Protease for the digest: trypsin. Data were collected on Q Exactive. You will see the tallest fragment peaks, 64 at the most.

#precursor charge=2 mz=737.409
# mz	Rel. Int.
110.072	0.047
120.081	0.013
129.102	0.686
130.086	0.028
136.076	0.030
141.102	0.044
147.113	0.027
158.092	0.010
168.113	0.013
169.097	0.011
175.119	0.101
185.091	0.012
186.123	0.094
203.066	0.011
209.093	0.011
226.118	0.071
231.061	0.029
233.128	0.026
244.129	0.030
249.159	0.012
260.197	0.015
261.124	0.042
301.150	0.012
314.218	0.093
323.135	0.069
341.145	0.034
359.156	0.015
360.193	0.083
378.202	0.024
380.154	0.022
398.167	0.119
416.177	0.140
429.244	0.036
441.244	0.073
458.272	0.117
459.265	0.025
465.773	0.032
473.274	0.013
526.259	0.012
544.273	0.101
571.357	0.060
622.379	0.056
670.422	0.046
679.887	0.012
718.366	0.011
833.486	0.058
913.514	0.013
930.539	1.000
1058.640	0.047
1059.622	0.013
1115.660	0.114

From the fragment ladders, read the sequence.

The precursor appears at m/z 737.409 with charge 2+; its neutral mass is 1472.803 Da.

The y-ion series, read from the C-terminus, with a start of 19.018 (water plus a proton):
y1 175.119: +156.101 = R
y? 458.272: +283.153 = a gap that this step does not resolve
y? 571.357: +113.085 = L/I
y? 670.422: +99.065 = V
y? 833.486: +163.064 = Y
y? 930.539: +97.053 = P
y? 1058.640: +128.101 = K
y? 1115.660: +57.020 = G
What is left from the last y ion to MH+: 358.15 = a gap that this step does not resolve

For the b series, read from the N-terminus and start from a proton (1.007):
b2 231.061: +230.054 = a mass that would fit D + D
b3 359.156: +128.095 = K
b4 416.177: +57.021 = G
b5 544.273: +128.096 = K

That gives [230.054]KGKPYVL[283.153]R; these steps do not settle the rest. Read L as L or I.

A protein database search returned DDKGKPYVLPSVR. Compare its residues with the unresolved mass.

- DD: calculated 230.054, observed 230.054
- PSV: calculated 283.153, observed 283.153
Total: 1472.799 Da calculated, 1472.803 Da from the precursor.

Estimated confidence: 99%
Fragment assignments: immonium Y 136.08 | y1-NH3 158.09 | y1 175.12 | int(PS) 185.09 | int(KG) 186.12 | a2 203.07 | b2 231.06 | int(PY-CO) 233.13 | int(DK) 244.13 | int(PY) 261.12 | int(DKG) 301.15 | int(KGK) 314.22 | b3-H2O 341.15 | b3 359.16 | int(PYV) 360.19 | b4-H2O 398.17 | b4 416.18 | int(DKGK) 429.24 | y4-NH3 441.24 | y4 458.27 | y8++ 465.77 | int(PYVL) 473.27 | b5-H2O 526.26 | b5 544.27 | y5 571.36 | y11++ 622.38 | y6 670.42 | y12++ 679.89 | y7 833.49 | y8-NH3 913.51 | y8 930.54 | y9 1058.64 | y10 1115.66